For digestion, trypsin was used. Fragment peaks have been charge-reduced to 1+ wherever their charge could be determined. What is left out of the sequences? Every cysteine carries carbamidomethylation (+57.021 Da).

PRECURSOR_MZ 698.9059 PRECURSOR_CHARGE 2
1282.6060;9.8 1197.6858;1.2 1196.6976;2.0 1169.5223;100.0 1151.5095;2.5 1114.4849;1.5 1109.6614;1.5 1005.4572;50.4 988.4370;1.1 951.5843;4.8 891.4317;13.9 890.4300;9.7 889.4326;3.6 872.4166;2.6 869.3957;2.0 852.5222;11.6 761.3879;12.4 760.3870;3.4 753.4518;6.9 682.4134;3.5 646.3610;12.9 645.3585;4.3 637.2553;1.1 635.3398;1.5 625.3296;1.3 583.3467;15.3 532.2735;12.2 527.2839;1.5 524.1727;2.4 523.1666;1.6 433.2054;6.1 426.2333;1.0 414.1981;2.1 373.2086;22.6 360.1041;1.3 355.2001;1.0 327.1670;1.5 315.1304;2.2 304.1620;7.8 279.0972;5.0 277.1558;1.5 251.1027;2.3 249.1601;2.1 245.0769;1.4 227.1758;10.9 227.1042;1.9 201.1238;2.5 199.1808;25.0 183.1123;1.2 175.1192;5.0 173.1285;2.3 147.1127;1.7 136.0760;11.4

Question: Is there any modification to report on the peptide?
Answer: Modifications to report: none.

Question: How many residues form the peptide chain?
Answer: Length: 14 residues.

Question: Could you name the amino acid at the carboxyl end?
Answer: Lysine, written K.

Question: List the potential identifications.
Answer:
1. LSSGTVVAVPIPEK | 0.99

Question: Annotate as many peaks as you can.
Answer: y1 at 147.1127 | y3 at 373.2086 | y5 at 583.3467 | y6 at 682.4134 | y7 at 753.4518 | y8 at 852.5222 | y9 at 951.5843 | y11 at 1109.6614 | y12 at 1196.6976 | b2 at 201.1238 | y3-H2O at 355.2001 | b2-H2O at 183.1123 | b4-H2O at 327.1670 | b6-H2O at 527.2839 | a2 at 173.1285

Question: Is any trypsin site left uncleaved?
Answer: There are none.